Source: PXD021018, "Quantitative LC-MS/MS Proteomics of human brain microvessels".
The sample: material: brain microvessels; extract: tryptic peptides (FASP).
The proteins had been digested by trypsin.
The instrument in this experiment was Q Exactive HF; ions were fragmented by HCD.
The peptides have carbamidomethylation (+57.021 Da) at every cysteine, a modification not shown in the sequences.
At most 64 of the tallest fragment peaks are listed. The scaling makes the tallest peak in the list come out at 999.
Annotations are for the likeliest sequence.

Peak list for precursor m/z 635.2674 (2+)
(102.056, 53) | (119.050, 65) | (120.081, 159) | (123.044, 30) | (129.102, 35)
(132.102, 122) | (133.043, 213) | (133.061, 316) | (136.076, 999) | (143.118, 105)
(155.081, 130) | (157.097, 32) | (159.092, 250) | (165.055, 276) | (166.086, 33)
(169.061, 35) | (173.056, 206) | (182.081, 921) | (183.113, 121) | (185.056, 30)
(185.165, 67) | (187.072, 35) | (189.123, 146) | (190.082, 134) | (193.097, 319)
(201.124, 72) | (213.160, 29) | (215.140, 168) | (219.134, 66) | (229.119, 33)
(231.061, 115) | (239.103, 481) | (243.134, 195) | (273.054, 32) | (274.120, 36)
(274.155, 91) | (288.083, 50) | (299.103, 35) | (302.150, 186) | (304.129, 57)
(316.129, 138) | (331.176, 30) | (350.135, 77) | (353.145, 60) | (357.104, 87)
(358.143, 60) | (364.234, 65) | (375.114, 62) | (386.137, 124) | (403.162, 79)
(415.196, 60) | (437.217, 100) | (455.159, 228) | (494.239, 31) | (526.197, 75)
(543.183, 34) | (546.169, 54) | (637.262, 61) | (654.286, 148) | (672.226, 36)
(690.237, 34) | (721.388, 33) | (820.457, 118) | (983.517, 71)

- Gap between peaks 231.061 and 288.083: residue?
  Gap 57.022: glycine (G), residue mass 57.021.

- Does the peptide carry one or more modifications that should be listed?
  No modification to report.

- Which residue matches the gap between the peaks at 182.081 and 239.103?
  The interval measures 57.022 and matches glycine (G), residue mass 57.021.

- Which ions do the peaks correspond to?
  182.08 y1 +Y, 239.10 y2 +G, 231.06 b2 +DD, 288.08 b3 +G, 375.11 b4 +S, 690.24 b6 +WE, 350.14 y3-H2O, 357.10 b4-H2O, 543.18 b5-H2O, 672.23 b6-H2O, 403.16 int. SWE, 415.20 int. WEV, 102.06 Imm-E, 136.08 Imm-Y, 159.09 Imm-W

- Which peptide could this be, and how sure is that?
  {"DDGSWEVIEGY": 0.99}

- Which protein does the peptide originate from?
  Glutamate dehydrogenase 2, mitochondrial (GLUD2, P49448), residues 125 to 135 (not unique: other genes encoding it, 1).

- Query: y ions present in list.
  y1 and y2.